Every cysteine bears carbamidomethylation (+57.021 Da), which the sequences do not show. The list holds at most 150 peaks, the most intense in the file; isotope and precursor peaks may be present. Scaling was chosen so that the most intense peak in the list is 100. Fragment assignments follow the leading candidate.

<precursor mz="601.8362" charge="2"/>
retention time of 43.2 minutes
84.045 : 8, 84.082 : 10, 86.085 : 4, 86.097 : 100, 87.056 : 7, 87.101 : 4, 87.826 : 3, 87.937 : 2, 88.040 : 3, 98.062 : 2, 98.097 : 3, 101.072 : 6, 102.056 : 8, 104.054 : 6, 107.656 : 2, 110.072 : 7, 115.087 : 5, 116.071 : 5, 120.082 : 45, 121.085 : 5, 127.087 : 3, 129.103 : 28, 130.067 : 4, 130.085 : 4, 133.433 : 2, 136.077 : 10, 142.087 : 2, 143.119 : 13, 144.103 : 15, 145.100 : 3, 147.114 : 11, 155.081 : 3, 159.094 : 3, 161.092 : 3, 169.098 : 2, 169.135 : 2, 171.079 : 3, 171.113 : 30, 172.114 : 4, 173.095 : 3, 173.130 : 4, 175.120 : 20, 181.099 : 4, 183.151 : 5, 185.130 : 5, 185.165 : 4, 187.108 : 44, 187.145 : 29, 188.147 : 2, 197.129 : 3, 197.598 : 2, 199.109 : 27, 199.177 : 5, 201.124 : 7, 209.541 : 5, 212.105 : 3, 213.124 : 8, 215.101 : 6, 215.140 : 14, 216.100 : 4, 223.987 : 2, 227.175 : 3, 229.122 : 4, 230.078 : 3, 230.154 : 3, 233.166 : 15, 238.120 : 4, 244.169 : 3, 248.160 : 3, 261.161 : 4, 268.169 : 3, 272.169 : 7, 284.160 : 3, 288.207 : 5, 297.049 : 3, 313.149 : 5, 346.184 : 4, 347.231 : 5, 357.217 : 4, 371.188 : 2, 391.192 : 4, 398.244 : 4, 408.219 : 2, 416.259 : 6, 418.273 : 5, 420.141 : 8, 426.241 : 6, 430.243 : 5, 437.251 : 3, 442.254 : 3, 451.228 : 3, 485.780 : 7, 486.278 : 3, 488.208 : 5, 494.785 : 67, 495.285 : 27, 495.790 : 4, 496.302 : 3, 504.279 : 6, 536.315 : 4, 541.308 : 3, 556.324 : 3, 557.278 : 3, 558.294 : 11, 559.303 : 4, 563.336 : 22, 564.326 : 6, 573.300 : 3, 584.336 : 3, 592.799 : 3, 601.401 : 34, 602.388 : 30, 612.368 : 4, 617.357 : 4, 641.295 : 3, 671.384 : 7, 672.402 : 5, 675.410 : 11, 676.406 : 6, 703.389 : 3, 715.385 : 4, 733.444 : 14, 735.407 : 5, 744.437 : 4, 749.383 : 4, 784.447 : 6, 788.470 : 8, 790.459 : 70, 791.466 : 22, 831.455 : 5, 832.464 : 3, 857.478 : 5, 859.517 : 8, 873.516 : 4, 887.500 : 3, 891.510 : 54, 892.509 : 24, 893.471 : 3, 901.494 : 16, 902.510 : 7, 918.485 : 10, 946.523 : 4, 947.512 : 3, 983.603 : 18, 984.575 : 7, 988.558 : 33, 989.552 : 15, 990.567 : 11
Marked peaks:
imm L/I: 86.097
y7: 790.459
y9++: 494.785
y8: 891.510
imm F: 120.082
a2: 187.108
y9: 988.558
int GI: 171.113
int PT: 199.109
y9++ M+1: 495.285
y8 M+1: 892.509
y4: 563.336
y7 M+1: 791.466
y1: 175.120
int IF-CO: 233.166
y6: 733.444
int GI-CO: 143.119
imm Q-NH3: 84.045
y9-H2O++: 485.780
imm Q: 101.072
b2: 215.101
y3: 416.259
imm F M+1: 121.085
y2: 288.207
int IF: 261.161
int PT-H2O: 181.099
y8-H2O: 873.516
y9++ M+2: 495.790
int TGG: 216.100
imm L/I M+1: 87.101
y9-H2O++ M+1: 486.278
a1: 88.040
int VP: 197.129
a3: 284.160
y8-H2O++: 437.251
int VP-CO: 169.135
Peptide: DVPTGGIFQLR
How sure: 99%
Other possibilities: nothing close
PTMs: none | Precursor mass error: +10.2 ppm | Matched intensity: 51% | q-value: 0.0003 | Species: Homo sapiens | Observed mass: 1201.658 Da

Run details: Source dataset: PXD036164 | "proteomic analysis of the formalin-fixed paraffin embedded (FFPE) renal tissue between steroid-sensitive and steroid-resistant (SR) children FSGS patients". Sample species: Homo sapiens. Digestion: trypsin. These are HCD spectra acquired on Q Exactive HF.